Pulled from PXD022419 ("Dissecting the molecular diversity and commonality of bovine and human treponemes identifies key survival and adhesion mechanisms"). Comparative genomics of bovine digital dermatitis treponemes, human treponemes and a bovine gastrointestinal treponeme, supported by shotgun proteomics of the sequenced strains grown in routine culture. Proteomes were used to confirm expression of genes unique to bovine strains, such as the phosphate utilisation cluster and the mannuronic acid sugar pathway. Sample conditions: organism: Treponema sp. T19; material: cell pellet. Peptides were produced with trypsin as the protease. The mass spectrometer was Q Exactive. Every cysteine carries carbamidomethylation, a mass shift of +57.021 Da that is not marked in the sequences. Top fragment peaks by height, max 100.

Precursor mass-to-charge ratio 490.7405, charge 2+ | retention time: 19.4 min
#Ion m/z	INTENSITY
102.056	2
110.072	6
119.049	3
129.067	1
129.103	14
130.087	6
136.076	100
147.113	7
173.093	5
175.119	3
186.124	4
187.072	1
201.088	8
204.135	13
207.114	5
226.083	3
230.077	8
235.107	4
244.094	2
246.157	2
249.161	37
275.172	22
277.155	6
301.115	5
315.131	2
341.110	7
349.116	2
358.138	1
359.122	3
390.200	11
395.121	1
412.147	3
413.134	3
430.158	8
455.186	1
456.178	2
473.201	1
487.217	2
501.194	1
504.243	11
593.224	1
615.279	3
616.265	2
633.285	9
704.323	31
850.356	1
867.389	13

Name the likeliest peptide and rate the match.
IYAENDAGK
P(correct): 99%
Other possibilities: nothing close

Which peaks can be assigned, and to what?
[(102.06, "imm. E"), (129.07, "internal AG"), (129.10, "y1-H2O"), (130.09, "y1-NH3"), (136.08, "imm. Y"), (147.11, "y1"), (173.09, "internal AE-CO"), (186.12, "y2-H2O"), (187.07, "internal DA"), (201.09, "internal AE"), (204.14, "y2"), (207.11, "internal YA-CO"), (226.08, "internal EN-H2O"), (230.08, "internal ND"), (235.11, "internal YA"), (244.09, "internal EN"), (249.16, "a2"), (275.17, "y3"), (277.16, "b2"), (301.12, "internal NDA"), (315.13, "internal AEN"), (341.11, "internal END-H2O"), (358.14, "internal NDAG"), (359.12, "internal END"), (390.20, "y4"), (430.16, "internal AEND"), (487.22, "y5-NH3"), (504.24, "y5"), (615.28, "y6-H2O"), (616.27, "y6-NH3"), (633.29, "y6"), (704.32, "y7"), (850.36, "y8-NH3"), (867.39, "y8")]

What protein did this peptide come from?
N-acetyltransferase domain-containing protein (HMPREF9195_01994, A0AA87NP81, Treponema medium), residues 10 to 18.

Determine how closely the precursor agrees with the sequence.
m/z (calc) = 490.7378; error = +5.5 ppm.

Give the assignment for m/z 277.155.
It is b2 at m/z 277.155: the first 2 residues (IY), charge 1+.

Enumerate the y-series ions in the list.
y1, y2, y3, y4, y5, y6, y7 and y8.